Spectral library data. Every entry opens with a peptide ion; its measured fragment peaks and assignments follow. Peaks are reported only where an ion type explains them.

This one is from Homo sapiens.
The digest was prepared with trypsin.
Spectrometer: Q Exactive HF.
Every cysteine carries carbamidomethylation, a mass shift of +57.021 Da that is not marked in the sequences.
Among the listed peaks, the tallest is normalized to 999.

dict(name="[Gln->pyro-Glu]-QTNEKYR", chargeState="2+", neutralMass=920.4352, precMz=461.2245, mz_array=[102.055, 136.076, 158.093, 175.119, 185.092, 195.076, 213.087, 216.097, 289.160, 309.120, 321.154, 327.129, 338.183, 346.670, 355.180, 452.222, 452.715, 456.172, 466.278, 577.308, 595.326, 692.341, 709.357], intensity_array=[67, 113, 72, 820, 265, 85, 100, 58, 55, 244, 99, 112, 999, 53, 62, 228, 209, 70, 837, 227, 359, 117, 227], ion=["immonium E", "immonium Y", "y1-NH3", "y1", "a2", "b2-H2O", "b2", "internal TN", "y4-H2O++", "b3-H2O", "y2-NH3", "b3", "y2", "y5-NH3++", "y5++", "prec-H2O++", "prec-NH3++", "b4", "y3", "y4-H2O", "y4", "y5-NH3", "y5"])
Chance of being right: 99%

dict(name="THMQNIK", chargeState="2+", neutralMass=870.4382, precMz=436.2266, mz_array=[104.053, 110.072, 129.102, 130.087, 147.113, 211.120, 221.103, 239.114, 243.109, 260.106, 260.196, 269.107, 352.144, 356.192, 357.213, 370.154, 374.151, 374.241, 385.703, 484.289, 485.274, 487.233, 498.212, 502.300, 511.208, 584.263, 612.256, 633.339], intensity_array=[48, 519, 944, 469, 588, 164, 162, 999, 115, 358, 145, 101, 81, 68, 80, 260, 454, 207, 756, 95, 117, 102, 185, 134, 163, 41, 239, 759], ion=["immonium M", "immonium H", "y1-H2O", "y1-NH3", "y1", "a2", "b2-H2O", "b2", "internal QN", "internal MQ", "y2", "internal HM", "b3-H2O", "internal QNI", "y3-NH3", "b3", "internal MQN", "y3", "y6++", "y4-H2O", "y4-NH3", "internal MQNI", "b4", "y4", "internal HMQN", "a5", "b5", "y5"])
Chance of being right: 99%

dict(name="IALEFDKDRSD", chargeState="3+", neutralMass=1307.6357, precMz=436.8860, mz_array=[102.056, 120.081, 157.134, 185.128, 215.139, 243.134, 310.652, 314.170, 368.167, 377.177, 432.698, 441.702, 492.204, 497.217, 506.225, 562.764, 598.282, 620.299, 735.328, 882.396, 993.428, 1011.434], intensity_array=[88, 352, 999, 467, 215, 171, 35, 82, 32, 166, 24, 292, 195, 346, 252, 172, 247, 410, 334, 500, 77, 308], ion=["immonium E", "immonium F", "a2", "b2", "internal LE-CO", "internal LE", "y5++", "internal ALE", "y6++", "y3", "y7-H2O++", "y7++", "y4", "y8-H2O++", "y8++", "y9++", "y10++", "y5", "y6", "y7", "y8-H2O", "y8"])
Chance of being right: 99%

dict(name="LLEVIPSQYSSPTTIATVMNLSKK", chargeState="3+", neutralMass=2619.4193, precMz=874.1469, mz_array=[101.071, 129.102, 136.075, 183.112, 185.091, 185.163, 199.180, 201.122, 213.159, 216.098, 227.175, 229.117, 243.132, 295.140, 313.150, 342.201, 356.217, 362.239, 427.289, 455.287, 476.213, 589.366, 650.277, 702.384, 720.401, 819.468, 920.521, 991.558, 1018.513, 1027.031, 1083.577, 1104.628, 1205.670, 1403.798, 1577.832], intensity_array=[84, 230, 55, 199, 68, 75, 570, 91, 76, 65, 999, 273, 222, 308, 400, 398, 971, 82, 360, 706, 200, 65, 76, 57, 215, 65, 184, 392, 83, 687, 63, 55, 58, 613, 94], ion=["immonium Q", "y1-H2O", "immonium Y", "internal TV-H2O", "internal PS", "internal VI-CO", "a2", "internal TV", "internal VI", "internal SQ", "b2", "internal EV", "internal LE", "internal PSQ-H2O", "internal PSQ", "internal LEV", "b3", "y3", "a4", "b4", "internal PSQY", "y5", "internal PSQYSS", "y6-H2O", "y6", "y7", "y8", "y9", "y19-NH3++", "y19++", "y20++", "y10", "y11", "y13", "y15"])
Chance of being right: 99%

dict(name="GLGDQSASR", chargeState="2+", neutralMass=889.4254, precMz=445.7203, mz_array=[101.072, 112.088, 129.113, 143.118, 158.093, 171.113, 173.056, 175.119, 228.135, 245.125, 262.152, 265.637, 333.189, 420.220, 530.267, 531.254, 548.279, 702.315, 720.327], intensity_array=[66, 25, 21, 999, 56, 235, 25, 207, 33, 24, 63, 29, 109, 238, 22, 117, 310, 23, 786], ion=["immonium Q", "immonium R-NH3", "immonium R", "a2", "y1-NH3", "b2", "internal GD", "y1", "b3", "y2-NH3", "y2", "y5-H2O++", "y3", "y4", "y5-H2O", "y5-NH3", "y5", "y7-H2O", "y7"])
Chance of being right: 99%